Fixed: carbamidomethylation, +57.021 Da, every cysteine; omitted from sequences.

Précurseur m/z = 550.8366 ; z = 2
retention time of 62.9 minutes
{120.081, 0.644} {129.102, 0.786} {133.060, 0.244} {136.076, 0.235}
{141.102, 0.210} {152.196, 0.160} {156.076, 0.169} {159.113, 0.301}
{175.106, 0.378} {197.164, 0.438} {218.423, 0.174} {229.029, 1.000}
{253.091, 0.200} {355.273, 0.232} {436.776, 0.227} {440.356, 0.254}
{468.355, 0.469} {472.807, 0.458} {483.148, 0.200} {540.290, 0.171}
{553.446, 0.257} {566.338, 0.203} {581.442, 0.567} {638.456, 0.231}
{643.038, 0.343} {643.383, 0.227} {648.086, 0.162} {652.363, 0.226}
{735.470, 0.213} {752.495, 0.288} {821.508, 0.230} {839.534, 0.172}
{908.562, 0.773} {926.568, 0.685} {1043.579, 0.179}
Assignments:
ion	m/z
y(2) +VG	175.11
b(3) +KIL	355.27
b(4) +I	468.36
b(5) +I	581.44
b(6) +G	638.46
b(7) +N	752.50
b(8) +S	839.53
b(9) +S	926.57
b(7)-NH3	735.47
b(9)-H2O	908.56
a(4)	440.36
a(5)	553.45
Sequence: KILIIGNSSVG, probability 65%; or KLLIIGNSSVG, probability 25%; or KLLLIGNSSVG, probability 10%
Leucine and isoleucine cannot be told apart here.

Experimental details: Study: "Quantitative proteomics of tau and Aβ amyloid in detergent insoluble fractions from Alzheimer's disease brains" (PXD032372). The origin of the sample is Homo sapiens. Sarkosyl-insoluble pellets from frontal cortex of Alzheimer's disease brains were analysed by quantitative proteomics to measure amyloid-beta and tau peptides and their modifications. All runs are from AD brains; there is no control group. Conditions of this sample: material: frontal cortex; clinical group: Alzheimer's disease. Digested with Lys-N. Note that the data were acquired on Orbitrap Eclipse with HCD fragmentation.